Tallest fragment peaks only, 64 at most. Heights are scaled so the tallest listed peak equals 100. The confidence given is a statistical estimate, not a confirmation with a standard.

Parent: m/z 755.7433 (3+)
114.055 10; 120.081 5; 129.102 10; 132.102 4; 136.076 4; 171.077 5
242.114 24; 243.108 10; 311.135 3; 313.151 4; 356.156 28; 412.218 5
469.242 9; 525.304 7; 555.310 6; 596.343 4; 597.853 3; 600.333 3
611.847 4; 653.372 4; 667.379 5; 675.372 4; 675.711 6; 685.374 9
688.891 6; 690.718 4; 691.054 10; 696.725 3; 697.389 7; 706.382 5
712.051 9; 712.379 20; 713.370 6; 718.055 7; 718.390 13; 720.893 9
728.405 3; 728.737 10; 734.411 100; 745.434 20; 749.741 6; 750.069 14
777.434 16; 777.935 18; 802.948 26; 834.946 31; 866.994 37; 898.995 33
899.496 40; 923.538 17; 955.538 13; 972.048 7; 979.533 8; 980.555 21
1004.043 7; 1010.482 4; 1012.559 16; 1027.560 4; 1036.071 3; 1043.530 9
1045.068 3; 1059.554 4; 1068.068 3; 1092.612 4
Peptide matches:
- (+42.01)-AQNLKDLAGRLPAGPRGM(+15.99)GTAL [99%]
Modifications: acetylation on the N-terminus and oxidation on M18
Chemical formula: C96H165N31O30S
Calculated monoisotopic mass: 2264.2059 Da
Error: +0.9 ppm
Explained intensity: 77%
Backbone bonds with an ion: 11 of 21
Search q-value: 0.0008
Protein match: Prohibitin-2 (PHB2, Q99623)
Taxon: Homo sapiens
Observed mass: 2264.208 Da
Peak labels: 734.411 is precursor-CH4SO³⁺ | 899.496 is y18²⁺+i | 866.994 is y18-CH4SO²⁺ | 898.995 is y18²⁺ | 834.946 is y17²⁺ | 356.156 is b3 | 802.948 is y17-CH4SO²⁺ | 242.114 is b2 | 980.555 is y20-CH4SO²⁺ | 745.434 is y16-CH4SO²⁺ | 712.379 is y15-NH3²⁺ | 777.935 is y16²⁺+i | 923.538 is y19-CH4SO²⁺ | 1012.559 is y20²⁺ | 777.434 is y16²⁺ | 750.069 is precursor-NH3³⁺ | 955.538 is y19²⁺ | 114.055 is b1 | 685.374 is y14²⁺ | 720.893 is y15²⁺ | 469.242 is b4 | 1043.530 is y11 | 979.533 is y11-CH4SO | 1004.043 is y20-NH3²⁺ | 688.891 is y15-CH4SO²⁺ | 555.310 is b10²⁺ | 749.741 is precursor-H2O³⁺ | 675.711 is y20³⁺+i | 675.372 is y20³⁺ | 1092.612 is y12-CH4SO | 132.102 is y1 | 611.847 is b11²⁺ | 653.372 is y14-CH4SO²⁺ | 1068.068 is y21-NH3²⁺

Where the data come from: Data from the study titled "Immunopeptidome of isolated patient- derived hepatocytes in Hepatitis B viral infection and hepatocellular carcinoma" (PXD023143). Sampled organism(s): Homo sapiens. Enzyme: none (no digestion step). Acquisition details: instrument Orbitrap Fusion Lumos, fragmentation HCD.